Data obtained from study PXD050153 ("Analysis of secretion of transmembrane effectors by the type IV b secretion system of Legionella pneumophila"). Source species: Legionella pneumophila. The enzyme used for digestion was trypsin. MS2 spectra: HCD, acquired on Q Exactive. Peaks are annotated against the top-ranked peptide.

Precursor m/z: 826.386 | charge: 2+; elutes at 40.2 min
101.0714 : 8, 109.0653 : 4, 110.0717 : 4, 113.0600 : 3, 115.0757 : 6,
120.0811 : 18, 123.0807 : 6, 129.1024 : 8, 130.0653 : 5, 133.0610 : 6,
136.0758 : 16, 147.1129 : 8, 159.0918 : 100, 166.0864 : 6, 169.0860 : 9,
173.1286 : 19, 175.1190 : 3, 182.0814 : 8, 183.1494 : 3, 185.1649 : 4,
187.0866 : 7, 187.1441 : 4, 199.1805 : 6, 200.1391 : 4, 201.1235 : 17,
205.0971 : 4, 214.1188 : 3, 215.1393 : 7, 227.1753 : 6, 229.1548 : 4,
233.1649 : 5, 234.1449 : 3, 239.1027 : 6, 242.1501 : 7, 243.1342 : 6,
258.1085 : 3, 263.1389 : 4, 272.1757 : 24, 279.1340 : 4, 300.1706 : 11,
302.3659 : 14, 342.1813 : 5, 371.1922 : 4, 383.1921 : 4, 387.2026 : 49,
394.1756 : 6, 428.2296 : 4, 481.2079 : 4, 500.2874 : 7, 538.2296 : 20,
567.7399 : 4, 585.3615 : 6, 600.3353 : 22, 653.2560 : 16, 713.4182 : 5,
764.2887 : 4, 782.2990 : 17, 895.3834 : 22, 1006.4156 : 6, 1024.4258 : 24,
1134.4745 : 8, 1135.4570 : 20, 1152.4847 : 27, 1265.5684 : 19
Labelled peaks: y1 147.1129; y2 234.1449; y3 394.1756; y4 481.2079; y5 538.2296; y6 653.2560; y7 782.2990; y8 895.3834; y9 1024.4258; y10 1152.4847; y11 1265.5684; b2 201.1235; b3 387.2026; b4 500.2874; y1-H2O 129.1024; y7-H2O 764.2887; y9-H2O 1006.4156; y10-H2O 1134.4745; y10-NH3 1135.4570; y10-H2O++ 567.7399; a2 173.1286; int. EL-CO 215.1393; int. IQ 242.1501; int. EL 243.1342; int. QE 258.1085; int. LW-CO 272.1757; int. LW 300.1706; int. IQE 371.1922; int. WIQ 428.2296; imm(Q) 101.0714; imm(W) 159.0918
Possible sequences:
1. SLWIQELQ(+0.98)DGSC(+57.02)SK [99%]
Elemental formula: C70H110N18O26S
Explained intensity: 69%
Backbone bonds with an ion: 12 of 13
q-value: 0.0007
Precursor neutral mass: 1650.757 Da